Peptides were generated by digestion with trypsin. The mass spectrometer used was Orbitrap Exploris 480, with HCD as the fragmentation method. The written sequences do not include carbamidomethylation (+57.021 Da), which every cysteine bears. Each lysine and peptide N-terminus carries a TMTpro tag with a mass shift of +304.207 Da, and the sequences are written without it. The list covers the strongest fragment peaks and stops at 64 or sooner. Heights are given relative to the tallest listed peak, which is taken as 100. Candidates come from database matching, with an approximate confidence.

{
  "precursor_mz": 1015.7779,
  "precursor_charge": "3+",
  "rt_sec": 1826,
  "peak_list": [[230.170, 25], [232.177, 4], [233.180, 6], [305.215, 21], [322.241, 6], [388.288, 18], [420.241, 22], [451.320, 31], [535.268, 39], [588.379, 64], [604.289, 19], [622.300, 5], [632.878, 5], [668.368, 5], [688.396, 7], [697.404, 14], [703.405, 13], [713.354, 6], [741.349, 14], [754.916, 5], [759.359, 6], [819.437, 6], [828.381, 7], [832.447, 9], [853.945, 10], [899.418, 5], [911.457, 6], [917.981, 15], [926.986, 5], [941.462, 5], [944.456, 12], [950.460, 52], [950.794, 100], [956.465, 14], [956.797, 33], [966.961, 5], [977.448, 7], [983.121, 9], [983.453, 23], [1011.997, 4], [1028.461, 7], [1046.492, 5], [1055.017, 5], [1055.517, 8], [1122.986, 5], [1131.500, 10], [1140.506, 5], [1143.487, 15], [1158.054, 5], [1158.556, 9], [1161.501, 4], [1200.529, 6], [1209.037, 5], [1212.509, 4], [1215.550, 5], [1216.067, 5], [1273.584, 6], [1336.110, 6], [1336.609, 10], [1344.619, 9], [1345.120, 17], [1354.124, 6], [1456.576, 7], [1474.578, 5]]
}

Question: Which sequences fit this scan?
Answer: {"DDSHS(+79.97)AEDS(+79.97)EDEKEDHK": "95%"}

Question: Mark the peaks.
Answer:
y1 451.320
y2 588.379
y3 703.405
y4 832.447
y5++ 632.878
y6++ 697.404
y7++ 754.916
y8++ 819.437
y14++ 1212.509
b1 420.241
b2 535.268
b3 622.300
b4 759.359
y6-H2O++ 688.396
y9-H3PO4++ 853.945
y10-H3PO4++ 911.457
b3-H2O 604.289
b4-H2O 741.349
b5-H3PO4 828.381
b6-H3PO4 899.418
b7-H3PO4 1028.461
b8-H3PO4 1143.487
p-H3PO4+++ 983.121
intact tag 305.215
p-H3PO4+++ isotope 983.453